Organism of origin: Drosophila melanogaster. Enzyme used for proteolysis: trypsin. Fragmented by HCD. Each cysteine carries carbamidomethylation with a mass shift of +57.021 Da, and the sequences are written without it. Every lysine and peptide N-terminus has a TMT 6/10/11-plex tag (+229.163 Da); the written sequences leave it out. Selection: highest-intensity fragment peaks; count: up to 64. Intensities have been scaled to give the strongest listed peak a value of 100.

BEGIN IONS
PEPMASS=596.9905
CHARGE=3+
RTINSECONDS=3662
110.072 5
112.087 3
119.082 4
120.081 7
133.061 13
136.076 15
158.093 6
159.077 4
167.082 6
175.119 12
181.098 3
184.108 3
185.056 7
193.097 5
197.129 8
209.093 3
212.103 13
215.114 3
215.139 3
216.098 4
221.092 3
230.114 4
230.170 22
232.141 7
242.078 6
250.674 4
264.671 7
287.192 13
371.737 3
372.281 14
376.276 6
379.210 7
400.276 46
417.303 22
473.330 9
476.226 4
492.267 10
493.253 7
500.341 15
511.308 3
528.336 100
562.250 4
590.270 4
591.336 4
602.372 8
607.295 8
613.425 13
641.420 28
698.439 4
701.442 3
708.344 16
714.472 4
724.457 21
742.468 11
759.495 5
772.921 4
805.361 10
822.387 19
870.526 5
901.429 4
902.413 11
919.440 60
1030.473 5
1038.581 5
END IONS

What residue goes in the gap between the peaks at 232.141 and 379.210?
The separation is 147.069, consistent with phenylalanine (F) at residue mass 147.068.

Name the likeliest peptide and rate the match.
{"GLQLTQPNTNNFGR": "99%"}

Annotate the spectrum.
mz,ion
528.336,b(3)
919.440,y(8)
400.276,b(2)
641.420,b(4)
230.170,tag ion
724.457,b(5)-H2O
822.387,y(7)
708.344,y(6)
500.341,a(3)
372.281,a(2)
613.425,a(4)
287.192,b(1)
212.103,int. PN
175.119,y(1)
742.468,b(5)
902.413,y(8)-NH3
805.361,y(7)-NH3
607.295,y(5)
197.129,int. LT-H2O
379.210,y(3)
120.081,immonium F
232.141,y(2)
493.253,y(4)
158.093,y(1)-NH3
1030.473,y(9)-NH3
870.526,b(6)
714.472,a(5)
230.114,int. TQ
590.270,y(5)-NH3
901.429,y(8)-H2O
216.098,int. NT
476.226,y(4)-NH3
112.087,immonium R-NH3
184.108,int. PN-CO
511.308,b(3)-NH3
215.139,int. LT
215.114,y(2)-NH3

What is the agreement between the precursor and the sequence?
Computed m/z 596.9900, giving +0.9 ppm error.

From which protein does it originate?
Small ribosomal subunit protein eS17 (RpS17, P17704), residues 116 to 129.

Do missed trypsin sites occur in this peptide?
Missed cleavages: none.

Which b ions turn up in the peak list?
b1, b2, b3, b4, b5 and b6.